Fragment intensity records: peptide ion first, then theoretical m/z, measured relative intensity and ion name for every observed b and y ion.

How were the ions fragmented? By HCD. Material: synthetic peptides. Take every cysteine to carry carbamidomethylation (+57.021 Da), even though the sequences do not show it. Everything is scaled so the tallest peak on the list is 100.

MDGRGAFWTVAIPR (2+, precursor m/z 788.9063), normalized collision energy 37
175.119	13	y1
247.075	5	b2
272.172	28	y2
304.096	1	b3
385.256	4	y3
456.293	9	y4
460.197	6	b4
461.205	3	b8²⁺
511.729	4	b9²⁺
555.361	4	y5
588.256	1	b6
637.362	1	y11²⁺
656.409	13	y6
665.873	100	y12²⁺
723.386	3	y13²⁺
735.324	2	b7
842.488	14	y7
921.404	2	b8
989.557	11	y8
1022.451	8	b9
1060.594	7	y9
1117.615	20	y10
1121.520	5	b10
1192.557	12	b11
1305.641	4	b12

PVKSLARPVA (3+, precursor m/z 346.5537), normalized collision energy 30
163.115	2	b3²⁺
189.123	4	y2
197.128	33	b2
206.631	4	b4²⁺
263.173	5	b5²⁺
286.176	13	y3
325.223	10	b3
357.219	8	y7²⁺
376.742	44	b7²⁺
421.266	11	y8²⁺
425.269	23	b8²⁺
442.277	32	y4
474.803	10	b9²⁺
513.314	100	y5
596.377	30	b6
626.398	20	y6
713.430	61	y7
752.478	20	b7
841.525	3	y8

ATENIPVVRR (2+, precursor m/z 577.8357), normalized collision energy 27
173.092	12	b2
175.119	40	y1
302.135	4	b3
313.708	21	y5²⁺
331.220	5	y2
370.250	8	y6²⁺
416.178	42	b4
427.272	48	y7²⁺
491.793	21	y8²⁺
529.262	27	b5
542.317	15	y9²⁺
626.410	100	y5
739.494	4	y6
853.537	5	y7
980.552	26	b9

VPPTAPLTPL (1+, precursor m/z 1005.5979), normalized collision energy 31
197.128	42	b2
229.155	65	y2
294.181	17	b3
330.202	37	y3
395.229	10	b4
466.266	94	b5
540.339	82	y5
563.319	21	b6
611.376	16	y6
676.403	30	b7
777.451	87	b8
809.477	9	y8
906.529	100	y9

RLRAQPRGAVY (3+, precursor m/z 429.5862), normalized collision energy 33
182.081	100	y1
213.650	10	b3²⁺
281.150	4	y2
313.198	6	b5²⁺
468.286	2	b8²⁺
497.331	6	b4
503.805	8	b9²⁺
553.339	6	b10²⁺
565.825	8	y10²⁺
662.362	12	y6
790.421	2	y7
861.458	6	y8

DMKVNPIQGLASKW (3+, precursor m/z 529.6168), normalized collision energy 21
205.097	27	y1
247.075	3	b2
302.676	4	y5²⁺
331.187	2	y6²⁺
333.192	5	y2
343.171	52	b6²⁺
395.216	14	y7²⁺
399.713	31	b7²⁺
420.224	12	y3
463.742	23	b8²⁺
491.261	24	y4
492.253	13	b9²⁺
500.285	7	y9²⁺
548.795	10	b10²⁺
584.313	3	b11²⁺
588.281	62	b5
604.345	8	y5
661.367	62	y6
670.888	5	y12²⁺
685.334	21	b6
691.877	5	b13²⁺
789.425	100	y7
798.418	22	b7
926.476	4	b8
983.498	5	b9

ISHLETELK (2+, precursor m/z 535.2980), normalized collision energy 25
147.113	14	y1
201.123	8	b2
260.197	13	y2
338.182	14	b3
389.239	1	y3
405.703	1	b7²⁺
435.240	100	y7²⁺
451.266	7	b4
478.756	69	y8²⁺
490.287	5	y4
580.309	5	b5
619.330	15	y5
681.357	1	b6
732.414	22	y6
810.399	14	b7
869.473	12	y7
923.483	9	b8
956.505	7	y8

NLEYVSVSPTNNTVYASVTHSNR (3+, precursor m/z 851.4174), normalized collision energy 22
228.134	35	b2
357.177	30	b3
376.194	3	y3
513.253	2	y4
520.240	28	b4
614.300	4	y5
619.309	21	b5
706.341	9	b6
713.369	2	y6
800.401	3	y7
805.409	4	b7
830.906	59	y15²⁺
871.438	3	y8
874.422	100	y16²⁺
892.441	4	b8
923.956	29	y17²⁺
967.472	96	y18²⁺
1017.006	44	y19²⁺
1034.501	8	y9
1098.538	42	y20²⁺
1163.059	20	y21²⁺

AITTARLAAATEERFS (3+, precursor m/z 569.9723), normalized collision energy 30
106.050	3	y1
185.128	14	b2
253.118	1	y2
286.176	2	b3
384.680	1	y6²⁺
409.219	2	y3
538.262	9	y4
614.362	3	b6
661.347	6	y12²⁺
667.305	7	y5
711.870	14	y13²⁺
727.446	1	b7
762.394	100	y14²⁺
768.352	9	y6
798.483	2	b8
818.936	2	y15²⁺
839.389	4	y7
869.520	3	b9
910.427	4	y8
940.557	3	b10

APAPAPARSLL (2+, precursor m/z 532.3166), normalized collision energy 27
132.102	2	y1
169.097	63	b2
240.134	50	b3
328.708	12	y6²⁺
337.187	6	b4
364.227	2	y7²⁺
408.224	8	b5
412.753	100	y8²⁺
448.272	21	y9²⁺
466.769	7	b10²⁺
496.798	27	y10²⁺
656.409	30	y6
727.446	8	y7
824.499	57	y8
895.536	22	y9

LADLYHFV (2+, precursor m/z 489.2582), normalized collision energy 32
118.086	9	y1
185.128	64	b2
265.155	12	y2
300.155	43	b3
397.198	1	y6²⁺
402.214	100	y3
565.277	25	y4
576.303	1	b5
678.361	22	y5
713.362	4	b6
793.388	71	y6
864.425	66	y7

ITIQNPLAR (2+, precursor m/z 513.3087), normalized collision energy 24
175.119	6	y1
215.139	60	b2
246.156	8	y2
328.223	2	b3
349.701	11	y6²⁺
359.240	2	y3
406.243	60	y7²⁺
456.293	56	y4
456.767	22	y8²⁺
570.325	83	b5
698.394	100	y6
811.478	97	y7
912.526	38	y8